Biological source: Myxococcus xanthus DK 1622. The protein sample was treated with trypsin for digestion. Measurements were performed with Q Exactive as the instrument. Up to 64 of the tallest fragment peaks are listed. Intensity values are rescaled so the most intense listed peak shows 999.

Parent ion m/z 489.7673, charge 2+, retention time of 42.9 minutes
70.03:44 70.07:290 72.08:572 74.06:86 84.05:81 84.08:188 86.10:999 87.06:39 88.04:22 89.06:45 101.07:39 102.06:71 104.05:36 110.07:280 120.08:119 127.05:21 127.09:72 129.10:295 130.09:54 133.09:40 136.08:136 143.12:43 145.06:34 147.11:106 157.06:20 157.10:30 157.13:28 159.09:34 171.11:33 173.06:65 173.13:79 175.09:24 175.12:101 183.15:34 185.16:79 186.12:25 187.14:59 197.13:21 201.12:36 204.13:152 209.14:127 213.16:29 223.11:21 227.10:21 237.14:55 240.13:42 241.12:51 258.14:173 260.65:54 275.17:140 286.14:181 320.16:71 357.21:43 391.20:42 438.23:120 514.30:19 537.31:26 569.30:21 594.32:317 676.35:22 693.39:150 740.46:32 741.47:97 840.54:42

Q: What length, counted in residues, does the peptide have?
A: Number of residues: 10.

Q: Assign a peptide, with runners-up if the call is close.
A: N[Deamidated]GLVGVYAGK 98%

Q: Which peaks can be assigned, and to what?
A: 147.11: y1, 204.13: y2, 275.17: y3, 438.23: y4, 537.31: y5, 594.32: y6, 693.39: y7, 173.06: b2, 286.14: b3, 129.10: y1-H2O, 130.09: y1-NH3, 186.12: y2-H2O, 88.04: a1, 145.06: a2, 258.14: a3, 143.12: int(GL-CO), 157.10: int(VG), 171.11: int(GL), 185.16: int(LV-CO), 213.16: int(LV), 320.16: int(GVY), 391.20: int(GVYA), 72.08: V immonium, 84.08: K-NH3 immonium, 86.10: L/I immonium, 136.08: Y immonium

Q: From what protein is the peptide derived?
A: Non-ribosomal peptide synthase/polyketide synthase (MXAN_4299, Q1D4E9), residues 1260 to 1269.

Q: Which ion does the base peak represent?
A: The signal at m/z 86.10 is annotated L/I immonium: the immonium ion of leucine or isoleucine.

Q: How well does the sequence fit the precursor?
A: With a calculated m/z of 489.7664, the error comes to +1.9 ppm.